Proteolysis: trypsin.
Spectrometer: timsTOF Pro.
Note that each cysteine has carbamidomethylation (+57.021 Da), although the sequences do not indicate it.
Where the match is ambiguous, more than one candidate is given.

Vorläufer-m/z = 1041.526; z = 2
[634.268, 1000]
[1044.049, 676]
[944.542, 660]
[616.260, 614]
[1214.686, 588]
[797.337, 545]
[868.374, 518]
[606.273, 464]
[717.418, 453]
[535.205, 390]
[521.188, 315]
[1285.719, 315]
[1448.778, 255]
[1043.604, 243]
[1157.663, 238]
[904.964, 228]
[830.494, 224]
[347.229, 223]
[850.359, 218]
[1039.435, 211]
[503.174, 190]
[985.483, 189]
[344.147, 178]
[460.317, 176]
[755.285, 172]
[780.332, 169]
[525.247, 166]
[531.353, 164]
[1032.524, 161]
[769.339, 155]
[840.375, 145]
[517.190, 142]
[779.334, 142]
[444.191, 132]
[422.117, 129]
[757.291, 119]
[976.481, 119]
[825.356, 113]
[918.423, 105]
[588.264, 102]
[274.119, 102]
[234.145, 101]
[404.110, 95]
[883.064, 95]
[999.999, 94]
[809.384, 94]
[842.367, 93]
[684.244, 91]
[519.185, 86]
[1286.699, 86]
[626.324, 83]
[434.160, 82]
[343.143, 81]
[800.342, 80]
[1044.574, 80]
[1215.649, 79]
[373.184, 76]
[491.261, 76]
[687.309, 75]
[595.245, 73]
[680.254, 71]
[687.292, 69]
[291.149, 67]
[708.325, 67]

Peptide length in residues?
19 residues.

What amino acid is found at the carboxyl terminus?
K = lysine.

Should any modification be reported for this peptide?
No.

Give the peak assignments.
234.145: y2
347.229: y3
460.317: y4
531.353: y5
717.418: y7
830.494: y8
944.542: y9
1043.604: y10
1157.663: y11
1214.686: y12
1285.719: y13
1448.778: y14
904.964: y17++
274.119: b2
434.160: b3
535.205: b4
634.268: b5
797.337: b6
868.374: b7
1039.435: b9
976.481: y18-NH3++
517.190: b4-H2O
616.260: b5-H2O
779.334: b6-H2O
850.359: b7-H2O
606.273: a5
769.339: a6
840.375: a7
1032.524: parent-H2O++
404.110: internal-CCT-H2O
422.117: internal-CCT
521.188: internal-CCTV

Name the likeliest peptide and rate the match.
ICCTVYAGNVNLGEALISK
Certainty: firm